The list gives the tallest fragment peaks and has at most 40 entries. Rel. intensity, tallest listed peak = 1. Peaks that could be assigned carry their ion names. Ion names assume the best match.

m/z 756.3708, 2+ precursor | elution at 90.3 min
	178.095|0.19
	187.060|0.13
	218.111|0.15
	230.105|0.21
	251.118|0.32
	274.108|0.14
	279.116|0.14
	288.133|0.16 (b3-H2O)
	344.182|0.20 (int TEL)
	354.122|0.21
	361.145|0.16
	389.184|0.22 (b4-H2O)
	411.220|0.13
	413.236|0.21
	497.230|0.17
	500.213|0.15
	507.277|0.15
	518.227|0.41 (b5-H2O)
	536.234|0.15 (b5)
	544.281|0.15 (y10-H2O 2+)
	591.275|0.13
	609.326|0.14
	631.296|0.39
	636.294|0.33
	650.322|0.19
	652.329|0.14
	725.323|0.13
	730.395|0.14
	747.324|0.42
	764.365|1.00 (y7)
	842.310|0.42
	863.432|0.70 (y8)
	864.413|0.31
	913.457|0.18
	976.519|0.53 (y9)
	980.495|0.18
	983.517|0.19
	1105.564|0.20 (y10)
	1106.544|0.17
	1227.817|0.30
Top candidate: ASFTELVQEAFGGR - fairly confident, 90%
PTMs: none | Formula: C67H102N18O22 | Precursor error: -9.6 ppm | Backbone bonds with an ion: 4 of 13 | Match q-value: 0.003 | Protein: Glycine N-methyltransferase (Gnmt, P13255) | Observed mass: 1510.727 Da | Order taken from the database: A1-T4, Q8-R14

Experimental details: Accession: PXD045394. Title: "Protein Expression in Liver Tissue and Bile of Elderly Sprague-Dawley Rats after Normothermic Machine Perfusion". Sample from Rattus norvegicus. Conditions of this sample: strain: Sprague-Dawley; material: liver tissue. Digestion protease: trypsin. MS used: impact II.